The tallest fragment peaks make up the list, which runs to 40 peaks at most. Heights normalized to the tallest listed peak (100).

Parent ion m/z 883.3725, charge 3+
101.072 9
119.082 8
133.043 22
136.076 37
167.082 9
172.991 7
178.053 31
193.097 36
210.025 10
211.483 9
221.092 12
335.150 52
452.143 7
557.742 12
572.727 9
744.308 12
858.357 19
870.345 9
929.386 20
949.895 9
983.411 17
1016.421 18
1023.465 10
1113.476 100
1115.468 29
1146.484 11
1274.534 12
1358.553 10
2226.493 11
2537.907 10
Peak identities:
335.15	y2 +C(cam)R
744.31	y5 +FFD
858.36	y6 +N
929.39	y7 +A
1016.42	y8 +S
1113.48	y9 +P
221.09	b2 +GY
870.35	b8
983.41	b9 +I
1146.48	b10 +Y
1274.53	b11 +Q
949.90	y15-NH3^2+
1358.55	b12-NH3
193.10	a2
101.07	imm Q
133.04	imm C(cam)
136.08	imm Y
Candidate: GYDDQGPHIYQTC(cam)PSANFFDC(cam)R
Reliability: 99%
Molecular formula: C114H158N32O38S2
Share of listed intensity explained: 71%
Bonds covered: 11 of 21
Peptide ends: one end was not made by the enzyme
Order taken from the database: G1-Y2, D3-H8, T12-C13, F18-D20, C21-R22

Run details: Digestion enzyme: trypsin. Note that the data were acquired on Q Exactive with HCD fragmentation.